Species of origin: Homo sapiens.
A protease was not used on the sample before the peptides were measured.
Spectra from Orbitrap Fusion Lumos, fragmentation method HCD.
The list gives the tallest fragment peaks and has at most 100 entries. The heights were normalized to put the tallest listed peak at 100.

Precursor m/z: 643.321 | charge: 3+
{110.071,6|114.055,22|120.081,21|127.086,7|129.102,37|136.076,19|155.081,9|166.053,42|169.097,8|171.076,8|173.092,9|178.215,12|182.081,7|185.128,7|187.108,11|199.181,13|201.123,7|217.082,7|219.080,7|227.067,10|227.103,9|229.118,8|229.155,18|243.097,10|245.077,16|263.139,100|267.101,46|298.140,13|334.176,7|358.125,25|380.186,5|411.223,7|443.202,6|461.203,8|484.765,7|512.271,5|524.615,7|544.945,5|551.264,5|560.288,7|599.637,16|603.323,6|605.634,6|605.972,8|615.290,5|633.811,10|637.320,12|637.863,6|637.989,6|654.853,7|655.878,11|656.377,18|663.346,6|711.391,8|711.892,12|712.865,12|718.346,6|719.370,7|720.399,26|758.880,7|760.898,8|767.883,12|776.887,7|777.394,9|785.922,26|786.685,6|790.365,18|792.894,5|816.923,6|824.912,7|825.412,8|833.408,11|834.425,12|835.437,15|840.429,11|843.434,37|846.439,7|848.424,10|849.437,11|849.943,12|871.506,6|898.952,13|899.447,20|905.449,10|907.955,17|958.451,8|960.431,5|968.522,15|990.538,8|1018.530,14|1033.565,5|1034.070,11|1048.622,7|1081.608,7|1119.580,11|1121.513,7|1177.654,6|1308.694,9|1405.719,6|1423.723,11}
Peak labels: 263.139: y2 | 843.434: y14(2+) | 720.399: y12(2+) | 785.922: y13(2+) | 358.125: b3 | 114.055: b1 | 120.081: imm. F | 899.447: y15-NH3(2+) | 136.076: imm. Y | 656.377: y11(2+) M+1 | 907.955: y15(2+) | 968.522: y8 | 898.952: y15-H2O(2+) | 711.892: y12-NH3(2+) | 637.320: prec-H2O(3+) | 834.425: y14-H2O(2+) | 655.878: y11(2+) | 833.408: b14(2+) | 840.429: y7 | 243.097: b2 | 711.391: y12-H2O(2+) | 334.176: y3 | 1081.608: y9 | 484.765: y8(2+) | 960.431: b8
Shortlist: {"[Acetyl]-AEDMETKIKNYKTAPF": "99%"}
Molecular formula: C86H134N20O28S
Monoisotopic mass: 1926.9397 Da
Matched intensity: 39%
Source protein: Cytochrome c oxidase subunit 6B1 (COX6B1, P14854)
Stretches of unproven order: T6-K7, N10-T13, P15-F16